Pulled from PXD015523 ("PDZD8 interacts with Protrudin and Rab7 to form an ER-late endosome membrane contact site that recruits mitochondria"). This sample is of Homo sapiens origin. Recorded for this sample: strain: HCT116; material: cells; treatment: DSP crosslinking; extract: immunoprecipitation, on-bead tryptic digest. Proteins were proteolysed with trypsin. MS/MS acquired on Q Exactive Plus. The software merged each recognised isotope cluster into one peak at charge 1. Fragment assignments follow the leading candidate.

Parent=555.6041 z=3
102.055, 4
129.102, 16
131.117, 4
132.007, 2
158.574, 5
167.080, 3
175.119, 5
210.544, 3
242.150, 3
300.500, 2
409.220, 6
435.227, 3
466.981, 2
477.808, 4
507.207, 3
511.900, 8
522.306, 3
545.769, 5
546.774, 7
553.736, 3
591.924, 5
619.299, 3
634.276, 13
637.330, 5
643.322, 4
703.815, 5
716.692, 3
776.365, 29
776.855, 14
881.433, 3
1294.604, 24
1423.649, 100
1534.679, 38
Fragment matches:
* 175.12 = y1
* 522.31 = y4
* 619.30 = y10^2
* 1294.60 = y11
* 1423.65 = y12
* 776.37 = y13^2
* 242.15 = b2
* 703.82 = y12-17^2
* 1534.68 = y13-17
* 102.06 = imm(E)
First choice: IQEGSRDNNEYIAR
Conf.: 90%
Elemental formula: C68H109N23O26
Precursor mass error: -0.6 ppm
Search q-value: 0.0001
Protein: RING finger protein 145 (RNF145, Q96MT1)
Protein's organism: Homo sapiens
Observed mass: 1663.790 Da